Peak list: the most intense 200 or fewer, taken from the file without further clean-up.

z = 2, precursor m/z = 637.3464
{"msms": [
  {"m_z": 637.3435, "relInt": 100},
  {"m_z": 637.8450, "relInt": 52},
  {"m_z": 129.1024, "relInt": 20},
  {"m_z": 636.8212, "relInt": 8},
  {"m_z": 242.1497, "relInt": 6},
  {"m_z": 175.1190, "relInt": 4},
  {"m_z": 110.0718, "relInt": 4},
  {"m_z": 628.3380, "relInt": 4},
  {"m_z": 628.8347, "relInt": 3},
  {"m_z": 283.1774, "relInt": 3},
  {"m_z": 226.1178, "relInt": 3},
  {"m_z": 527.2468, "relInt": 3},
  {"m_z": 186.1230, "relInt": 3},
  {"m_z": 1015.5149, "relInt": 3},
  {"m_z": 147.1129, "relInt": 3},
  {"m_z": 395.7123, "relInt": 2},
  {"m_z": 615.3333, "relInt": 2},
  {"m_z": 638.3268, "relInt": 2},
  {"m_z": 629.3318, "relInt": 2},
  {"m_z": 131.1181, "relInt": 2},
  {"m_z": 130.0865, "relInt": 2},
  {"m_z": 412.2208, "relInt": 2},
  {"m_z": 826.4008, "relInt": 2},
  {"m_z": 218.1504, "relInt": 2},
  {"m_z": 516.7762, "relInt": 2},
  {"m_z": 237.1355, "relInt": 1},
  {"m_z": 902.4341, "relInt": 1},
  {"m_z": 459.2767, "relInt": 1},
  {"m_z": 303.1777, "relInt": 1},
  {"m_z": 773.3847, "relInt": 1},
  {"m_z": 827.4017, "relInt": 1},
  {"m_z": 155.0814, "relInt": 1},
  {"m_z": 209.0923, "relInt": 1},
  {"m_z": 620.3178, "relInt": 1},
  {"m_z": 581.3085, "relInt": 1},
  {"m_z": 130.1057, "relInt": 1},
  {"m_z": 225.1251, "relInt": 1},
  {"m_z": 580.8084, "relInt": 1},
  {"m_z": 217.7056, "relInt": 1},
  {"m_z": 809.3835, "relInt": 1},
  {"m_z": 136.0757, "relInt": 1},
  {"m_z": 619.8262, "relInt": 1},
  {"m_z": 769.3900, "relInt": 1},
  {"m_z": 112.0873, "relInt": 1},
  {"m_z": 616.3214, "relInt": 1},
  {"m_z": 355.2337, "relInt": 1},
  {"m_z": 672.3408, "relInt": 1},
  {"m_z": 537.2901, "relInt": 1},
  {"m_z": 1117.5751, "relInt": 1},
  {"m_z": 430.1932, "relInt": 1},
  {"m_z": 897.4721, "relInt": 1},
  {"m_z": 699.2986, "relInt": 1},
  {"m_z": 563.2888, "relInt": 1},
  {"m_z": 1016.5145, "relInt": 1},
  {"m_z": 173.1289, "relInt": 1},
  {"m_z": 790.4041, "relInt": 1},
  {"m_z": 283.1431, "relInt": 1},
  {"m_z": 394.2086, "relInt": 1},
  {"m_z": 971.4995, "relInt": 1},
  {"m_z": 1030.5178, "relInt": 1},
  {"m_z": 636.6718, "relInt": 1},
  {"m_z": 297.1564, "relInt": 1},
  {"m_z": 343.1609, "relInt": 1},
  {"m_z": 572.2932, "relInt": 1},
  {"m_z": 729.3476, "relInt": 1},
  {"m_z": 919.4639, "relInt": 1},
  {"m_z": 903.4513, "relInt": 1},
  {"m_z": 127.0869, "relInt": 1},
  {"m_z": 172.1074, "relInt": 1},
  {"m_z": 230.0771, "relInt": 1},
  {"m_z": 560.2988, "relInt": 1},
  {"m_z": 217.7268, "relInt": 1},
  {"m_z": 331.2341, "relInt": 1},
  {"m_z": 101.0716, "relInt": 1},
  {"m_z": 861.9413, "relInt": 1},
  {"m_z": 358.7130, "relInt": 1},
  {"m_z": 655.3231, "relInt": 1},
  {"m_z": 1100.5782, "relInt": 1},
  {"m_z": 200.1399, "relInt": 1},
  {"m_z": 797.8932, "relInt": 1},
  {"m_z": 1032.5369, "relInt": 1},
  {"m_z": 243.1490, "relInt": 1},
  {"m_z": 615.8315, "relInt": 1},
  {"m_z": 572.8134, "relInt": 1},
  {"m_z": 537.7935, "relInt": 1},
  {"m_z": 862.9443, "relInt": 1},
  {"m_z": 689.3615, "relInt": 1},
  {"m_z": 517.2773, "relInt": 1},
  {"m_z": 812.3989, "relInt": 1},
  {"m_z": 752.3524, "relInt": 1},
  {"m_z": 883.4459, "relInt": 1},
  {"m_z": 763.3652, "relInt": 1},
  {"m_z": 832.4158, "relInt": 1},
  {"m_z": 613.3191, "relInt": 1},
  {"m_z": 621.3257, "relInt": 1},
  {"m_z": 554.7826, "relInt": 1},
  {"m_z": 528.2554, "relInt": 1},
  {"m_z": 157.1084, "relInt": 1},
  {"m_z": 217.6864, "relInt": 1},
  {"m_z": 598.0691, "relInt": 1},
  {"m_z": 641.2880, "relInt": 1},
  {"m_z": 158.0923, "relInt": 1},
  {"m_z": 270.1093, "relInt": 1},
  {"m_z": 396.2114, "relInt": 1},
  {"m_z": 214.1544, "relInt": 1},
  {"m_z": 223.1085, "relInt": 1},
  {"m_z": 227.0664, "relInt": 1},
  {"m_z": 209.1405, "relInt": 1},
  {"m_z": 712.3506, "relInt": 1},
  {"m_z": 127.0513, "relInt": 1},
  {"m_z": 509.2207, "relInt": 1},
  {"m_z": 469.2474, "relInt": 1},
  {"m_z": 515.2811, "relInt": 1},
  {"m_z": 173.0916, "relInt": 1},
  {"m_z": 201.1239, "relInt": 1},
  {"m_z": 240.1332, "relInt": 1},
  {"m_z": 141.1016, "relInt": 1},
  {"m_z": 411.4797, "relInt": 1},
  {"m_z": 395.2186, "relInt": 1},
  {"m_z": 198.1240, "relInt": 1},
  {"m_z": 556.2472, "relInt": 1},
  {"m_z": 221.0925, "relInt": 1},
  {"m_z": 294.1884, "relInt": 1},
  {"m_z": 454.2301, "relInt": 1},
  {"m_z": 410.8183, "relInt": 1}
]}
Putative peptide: LQLETTERQR [confident]
Molecular formula: C52H92N18O19 | Error: -0.3 ppm | Backbone bonds with an ion: 8 of 9 | Species: Mus musculus | Order taken from the database: T6-E7
What each peak is:
y1 175.1190
y2 303.1777
y3 459.2767
y5 689.3615
y6 790.4041
y6^2 395.7123
y7 919.4639
y8 1032.5369
y8^2 516.7762
y9^2 580.8084
b2 242.1497
b3 355.2337
b8 971.4995
y1-18 157.1084
y1-17 158.0923
y5-17 672.3408
y6-17 773.3847
y7-17 902.4341
y8-17 1015.5149
y9-17^2 572.2932
b2-17 225.1251
a2 214.1544
parent-18^2 628.3380
parent^2 637.3435
Q immonium 101.0716
R-17 immonium 112.0873
y6^2 13C 396.2114
y8^2 13C 517.2773
y9^2 13C 581.3085
parent-18^2 13C 628.8347
parent-18^2 13C2 629.3318
parent^2 13C 637.8450
y8-17 13C 1016.5145

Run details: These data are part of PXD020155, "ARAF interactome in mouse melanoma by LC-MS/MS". Organism(s): Mus musculus. Sample conditions: strain: NRAS-mutated mouse melanoma cells; material: cultured melanoma cells; medium: HAM F-12 with 10% fetal bovine serum; extract: anti-ARAF immunoprecipitation, on-bead tryptic digest. Cleavage enzyme: trypsin. MS2 spectra: HCD, acquired on Q Exactive HF-X.